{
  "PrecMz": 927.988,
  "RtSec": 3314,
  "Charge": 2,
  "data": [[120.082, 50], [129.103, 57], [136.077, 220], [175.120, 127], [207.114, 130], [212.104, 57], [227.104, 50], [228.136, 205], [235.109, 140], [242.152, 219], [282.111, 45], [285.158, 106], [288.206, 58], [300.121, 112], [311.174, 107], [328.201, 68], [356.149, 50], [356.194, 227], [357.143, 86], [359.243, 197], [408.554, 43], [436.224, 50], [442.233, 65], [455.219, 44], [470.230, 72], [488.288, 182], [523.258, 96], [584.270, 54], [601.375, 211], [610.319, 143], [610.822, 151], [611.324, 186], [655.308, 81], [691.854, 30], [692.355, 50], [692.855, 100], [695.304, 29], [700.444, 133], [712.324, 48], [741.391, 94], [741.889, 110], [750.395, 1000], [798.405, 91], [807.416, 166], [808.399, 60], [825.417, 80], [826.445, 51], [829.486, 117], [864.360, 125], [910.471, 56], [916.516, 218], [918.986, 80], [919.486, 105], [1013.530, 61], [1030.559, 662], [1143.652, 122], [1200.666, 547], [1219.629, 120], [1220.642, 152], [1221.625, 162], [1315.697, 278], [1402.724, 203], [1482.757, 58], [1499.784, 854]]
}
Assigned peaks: 175.12 [y1]; 288.21 [y2]; 359.24 [y3]; 488.29 [y4]; 601.38 [y5]; 700.44 [y6]; 829.49 [y7]; 916.52 [y8]; 1030.56 [y9]; 1143.65 [y10]; 1200.67 [y11]; 1315.70 [y12]; 1402.72 [y13]; 1499.78 [y14]; 750.40 [y14^2]; 807.42 [y15^2]; 242.15 [b3]; 356.19 [b4]; 655.31 [b7]; 712.32 [b8]; 825.42 [b9]; 1013.53 [y9-NH3]; 692.86 [y13-H2O^2]; 1482.76 [y14-NH3]; 741.39 [y14-H2O^2]; 741.89 [y14-NH3^2]; 798.41 [y15-H2O^2]; 436.22 [b5-NH3]; 523.26 [b6-NH3]; 695.30 [b8-NH3]; 808.40 [b9-NH3]; 328.20 [a4]; 918.99 [p-H2O^2]; 212.10 [int NP]; 228.14 [int IN]; 282.11 [int PSD-H2O]; 285.16 [int GIN]; 300.12 [int PSD]; 357.14 [int PSDG]; 470.23 [int PSDGI]; 584.27 [int PSDGIN]; 919.49 [p-H2O^2+i]
Leading candidate: AGINPSDGINSEVLEAIR
ID confidence: 0.99
Elemental formula: C78H131N23O29 | Matched intensity: 77% | Protein: Mitotic interactor and substrate of PLK1 (MISP, Q8IVT2) | Protein positions: 639-656 | Protein's organism: Homo sapiens | Observed mass: 1853.961 Da | Order not shown by the fragments: A1-I3

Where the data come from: Organism(s): Homo sapiens. Peptides were fragmented with HCD.